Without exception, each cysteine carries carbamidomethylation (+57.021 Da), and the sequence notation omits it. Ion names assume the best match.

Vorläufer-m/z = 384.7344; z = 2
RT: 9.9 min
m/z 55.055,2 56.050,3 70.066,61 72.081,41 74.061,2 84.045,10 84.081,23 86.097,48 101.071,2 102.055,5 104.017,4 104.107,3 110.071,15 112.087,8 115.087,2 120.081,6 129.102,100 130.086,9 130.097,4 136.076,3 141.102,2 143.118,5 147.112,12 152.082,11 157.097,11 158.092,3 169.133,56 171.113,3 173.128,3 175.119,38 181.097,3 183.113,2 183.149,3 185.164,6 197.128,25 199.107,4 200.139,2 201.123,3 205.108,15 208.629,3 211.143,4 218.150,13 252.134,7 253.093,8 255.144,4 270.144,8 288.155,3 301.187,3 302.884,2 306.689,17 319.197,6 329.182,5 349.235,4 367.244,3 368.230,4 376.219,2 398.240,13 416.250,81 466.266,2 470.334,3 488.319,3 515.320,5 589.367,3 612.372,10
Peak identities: {"y1+ +K": 147.112, "y2+ +A": 218.150, "y3+ +T": 319.197, "y4+ +P": 416.250, "y4++": 208.629, "y5+ +V": 515.320, "y6+ +P": 612.372, "y6++": 306.689, "b2+ +GV": 157.097, "y1-NH3+": 130.086, "y2-H2O+": 200.139, "y2-NH3+": 201.123, "y3-H2O+": 301.187, "y4-H2O+": 398.240, "a2+": 129.102, "precursor-NH3++": 376.219, "internal-VP-CO": 169.133, "internal-PT-CO": 171.113, "internal-PT-H2O": 181.097, "internal-VP": 197.128, "internal-PT": 199.107, "internal-PTA-H2O": 252.134, "internal-PTA": 270.144, "internal-PVPTA": 466.266, "Imm-P": 70.066, "Imm-V": 72.081, "Imm-T": 74.061, "Imm-K-NH3": 84.081}
Proposed peptide: GVPVPTAK (0.99)
Precursor mass error: +0.1 ppm
Bond coverage: 6 of 7
Precursor neutral mass: 767.454 Da
Residues the ladder does not order: G1-V2

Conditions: The sample material stems from Mus musculus. Co-immunoprecipitation proteomics from mouse hearts to examine interaction partners of BCKDH complex component DBT and of MCCA in wild type versus mitolnc-deficient mice. Specific antibody pull-downs are compared with IgG control pull-downs, with three biological replicates per group, each analysed as several runs. Recorded for this sample: treatment: IgG control pull-down. Proteolysis was carried out with trypsin. Measured on Q Exactive (HCD).